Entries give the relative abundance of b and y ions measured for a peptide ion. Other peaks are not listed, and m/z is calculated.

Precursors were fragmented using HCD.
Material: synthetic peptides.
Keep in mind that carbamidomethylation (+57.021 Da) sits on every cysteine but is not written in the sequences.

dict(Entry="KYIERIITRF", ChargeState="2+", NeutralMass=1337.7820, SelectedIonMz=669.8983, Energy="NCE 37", mz_array=[166.086,587.359,649.403,403.256,690.393,536.319,292.166,524.319,916.561,1047.631,1017.609,605.851,803.477,322.187,423.235,405.250], intensity_array=[100,99,89,58,55,45,40,34,31,29,25,25,23,21,17,16], annotation=["y1","b9(2+)","y5","y6(2+)","b5","y4","b2","y8(2+)","b7","y8","b8","y9(2+)","b6","y2","y3","b3"])

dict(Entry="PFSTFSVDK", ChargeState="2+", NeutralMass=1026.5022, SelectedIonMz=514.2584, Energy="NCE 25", mz_array=[783.388,930.457,245.128,696.356,262.140,332.160,595.309,147.113,448.240,881.404,361.208,433.208,667.309,580.277,465.732,766.377], intensity_array=[100,46,35,11,8,8,7,6,5,4,2,2,1,1,1,1], annotation=["y7","y8","b2","y6","y2","b3","y5","y1","y4","b8","y3","b4","b6","b5","y8(2+)","b7"])

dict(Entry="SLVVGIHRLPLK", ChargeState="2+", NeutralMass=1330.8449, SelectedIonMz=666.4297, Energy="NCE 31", mz_array=[933.599,201.123,300.192,1032.668,763.494,516.837,566.372,147.113,467.303,626.435,357.250,975.610,593.377,456.282,876.578,1131.736,862.526,488.309,1185.747,706.425,399.260,431.767,382.250,260.197,470.334,438.793,622.914,569.366], intensity_array=[100,89,70,64,61,55,53,38,29,25,24,23,22,19,17,16,13,10,8,7,7,6,6,5,5,5,5,4], annotation=["y8","b2","b3","y9","y6","y9(2+)","y10(2+)","y1","y8(2+)","y5","y3","b9","b11(2+)","b5","y7","y10","b8","b9(2+)","b11","b7","b4","b8(2+)","y6(2+)","y2","y4","y7(2+)","y11(2+)","b6"])

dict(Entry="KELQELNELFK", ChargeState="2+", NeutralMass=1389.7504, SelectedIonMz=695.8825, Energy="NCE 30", mz_array=[1133.620,294.181,1262.663,892.477,147.113,1097.584,984.500,1020.536,763.435,1244.652,650.351,407.265,371.229,492.753,258.145,741.414,628.330,536.308,855.457,499.287,428.232,567.314], intensity_array=[100,89,66,60,56,50,49,44,37,29,28,25,22,22,18,17,13,13,11,7,4,2], annotation=["y9","y2","y10","y7","y1","b9","b8","y8","y6","b10","y5","y3","b3","b8(2+)","b2","b6","b5","y4","b7","b4","b7(2+)","y9(2+)"])

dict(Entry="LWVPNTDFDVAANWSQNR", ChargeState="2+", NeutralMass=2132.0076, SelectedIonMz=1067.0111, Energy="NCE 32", mz_array=[300.171,946.449,1734.783,1045.517,875.412,867.895,1160.544,1307.613,804.375,504.252,1422.640,1523.687,917.429,1637.730,175.119,399.239,417.220,1833.851,289.162,1716.802,762.347], intensity_array=[100,57,55,35,31,27,26,26,24,18,17,15,8,6,6,5,5,5,5,2,1], annotation=["b2","y8","y15","y9","y7","y15(2+)","y10","y11","y6","y4","y12","y13","y16(2+)","y14","y1","b3","y3","y16","y2","b15","y13(2+)"])

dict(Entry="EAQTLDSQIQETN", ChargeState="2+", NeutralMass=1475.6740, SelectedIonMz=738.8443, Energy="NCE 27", mz_array=[234.108,133.061,491.210,873.395,986.479,329.146,363.151,1047.495], intensity_array=[100,93,54,38,36,28,20,16], annotation=["y2","y1","y4","b8","b9","b3","y3","y9"])

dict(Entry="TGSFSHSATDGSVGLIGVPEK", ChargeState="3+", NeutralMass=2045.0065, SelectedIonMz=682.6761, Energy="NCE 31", mz_array=[373.208,812.488,529.298,642.382,1135.465,755.466,147.113,646.281,472.277,1291.555,568.236,775.337,159.076,1048.433,876.385,617.268,991.412,496.209,276.155,911.556,704.300,524.720,1404.639], intensity_array=[100,50,38,32,13,10,10,9,8,8,7,7,6,5,5,5,4,3,2,2,2,2,2], annotation=["y3","y8","y5","y6","b12","y7","y1","b14(2+)","y4","b14","b12(2+)","b8","b2","b11","b9","b6","b10","b10(2+)","y2","y9","b7","b11(2+)","b15"])

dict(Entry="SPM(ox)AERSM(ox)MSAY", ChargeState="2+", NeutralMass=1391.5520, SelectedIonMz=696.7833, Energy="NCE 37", mz_array=[182.081,461.691,253.118,185.092,527.212,922.376,388.174,1061.439,688.308,403.165,775.340,344.658,332.127,1053.416,990.402,495.705,1140.448,653.267,570.728,1208.474,861.359], intensity_array=[100,39,33,21,19,15,13,10,10,9,9,8,8,8,7,5,4,4,3,3,2], annotation=["y1","b8(2+)","y2","b2","b9(2+)","b8","b7(2+)","y9","b6","b4","b7","b6(2+)","b3","b9","y8","y8(2+)","b10","y11(2+)","b10(2+)","y10","y7"])